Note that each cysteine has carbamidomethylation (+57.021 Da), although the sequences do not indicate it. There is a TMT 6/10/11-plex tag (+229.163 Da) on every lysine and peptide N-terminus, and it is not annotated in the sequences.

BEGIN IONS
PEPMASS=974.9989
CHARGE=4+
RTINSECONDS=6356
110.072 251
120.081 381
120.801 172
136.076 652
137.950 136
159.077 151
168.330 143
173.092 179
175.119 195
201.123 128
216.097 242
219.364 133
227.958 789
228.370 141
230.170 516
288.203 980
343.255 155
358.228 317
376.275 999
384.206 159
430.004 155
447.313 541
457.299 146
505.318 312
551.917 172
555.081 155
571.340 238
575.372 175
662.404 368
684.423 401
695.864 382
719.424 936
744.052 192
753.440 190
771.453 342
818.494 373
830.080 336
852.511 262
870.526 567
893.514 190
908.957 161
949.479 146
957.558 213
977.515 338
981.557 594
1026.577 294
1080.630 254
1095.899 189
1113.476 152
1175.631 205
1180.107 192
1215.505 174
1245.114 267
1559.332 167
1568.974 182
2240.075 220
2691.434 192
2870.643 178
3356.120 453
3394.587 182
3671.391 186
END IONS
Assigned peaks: 376.28 y1; 719.42 y5; 136.08 imm. Y; 981.56 y7; 870.53 b6; 447.31 y2; 230.17 tag ion; 684.42 b4; 120.08 imm. F; 818.49 y6; 662.40 y4; 771.45 b5; 358.23 b1; 1026.58 b8-H2O; 1245.11 y21-H2O++; 852.51 b6-H2O; 1080.63 y8; 216.10 int. NT; 571.34 b3; 957.56 b7; 1175.63 b9; 753.44 b5-H2O; 575.37 y3; 159.08 int. TG; 457.30 b2; 201.12 int. LS
Leading candidate: QVNLSVSSMNTGDCFILDAGSDIYVYVGSQAK, 90%
Calculated monoisotopic mass: 3895.9378 Da; Error: +7.4 ppm; Cleavages seen: 16 of 31; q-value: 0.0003; Protein: Gelsolin (Gel, Q07171); Neutral mass: 3895.966 Da; Order not shown by the fragments: S8-M9, N10-Y24

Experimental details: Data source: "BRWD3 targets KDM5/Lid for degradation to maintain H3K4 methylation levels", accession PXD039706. Sampled organism(s): Drosophila melanogaster. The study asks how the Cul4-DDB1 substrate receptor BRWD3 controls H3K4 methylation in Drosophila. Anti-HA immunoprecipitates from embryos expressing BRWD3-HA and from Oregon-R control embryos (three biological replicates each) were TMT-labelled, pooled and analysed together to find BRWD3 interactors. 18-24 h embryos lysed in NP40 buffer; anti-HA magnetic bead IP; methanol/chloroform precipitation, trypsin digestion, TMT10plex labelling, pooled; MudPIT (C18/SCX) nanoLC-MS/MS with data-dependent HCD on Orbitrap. Conditions of this sample: material: embryos; time: 18-24 h after egg laying; extract: anti-HA immunoprecipitation; mixed conditions: BRWD3-HA IP and Oregon-R control IP, 3 replicates each. Proteins were proteolysed with trypsin. MS/MS on Orbitrap Fusion, fragmentation by HCD.